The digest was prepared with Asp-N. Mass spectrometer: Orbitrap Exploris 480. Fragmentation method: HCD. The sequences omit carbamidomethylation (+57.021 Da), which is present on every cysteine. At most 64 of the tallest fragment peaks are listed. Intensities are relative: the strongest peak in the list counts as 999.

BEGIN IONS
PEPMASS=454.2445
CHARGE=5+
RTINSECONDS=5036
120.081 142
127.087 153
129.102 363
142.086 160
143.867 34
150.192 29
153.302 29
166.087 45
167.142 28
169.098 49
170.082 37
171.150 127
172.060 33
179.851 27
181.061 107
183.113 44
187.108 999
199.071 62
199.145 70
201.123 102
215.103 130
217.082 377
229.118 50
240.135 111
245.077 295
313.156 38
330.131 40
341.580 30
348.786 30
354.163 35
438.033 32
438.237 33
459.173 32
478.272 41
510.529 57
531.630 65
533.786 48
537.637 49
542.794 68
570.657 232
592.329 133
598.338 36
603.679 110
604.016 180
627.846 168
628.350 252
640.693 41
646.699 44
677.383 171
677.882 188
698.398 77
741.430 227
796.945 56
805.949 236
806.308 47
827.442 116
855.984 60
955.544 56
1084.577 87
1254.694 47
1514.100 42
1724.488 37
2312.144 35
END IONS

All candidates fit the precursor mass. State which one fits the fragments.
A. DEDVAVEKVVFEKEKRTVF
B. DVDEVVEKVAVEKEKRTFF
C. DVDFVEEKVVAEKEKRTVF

Option B.

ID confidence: 99%
Peaks accounted for: 120.081 immonium F; 166.087 y1; 171.150 int. VV-CO; 187.108 a2; 199.145 int. VV; 201.123 int. EV-CO; 215.103 b2; 217.082 int. DE-CO; 229.118 int. EV; 245.077 int. DE; 313.156 y2; 330.131 b3; 459.173 b4; 478.272 y7^2+; 533.786 y8-H2O^2+; 537.637 y13^3+; 542.794 y8^2+; 570.657 y14^3+; 592.329 y9^2+; 603.679 y15^3+; 604.016 y15^3+ iso1; 627.846 y10^2+; 628.350 y10^2+ iso1; 646.699 y16^3+; 677.383 y11^2+; 677.882 y11^2+ iso1; 698.398 y5; 741.430 y12^2+; 796.945 y13-H2O^2+; 805.949 y13^2+; 827.442 y6; 955.544 y7; 1084.577 y8; 1254.694 y10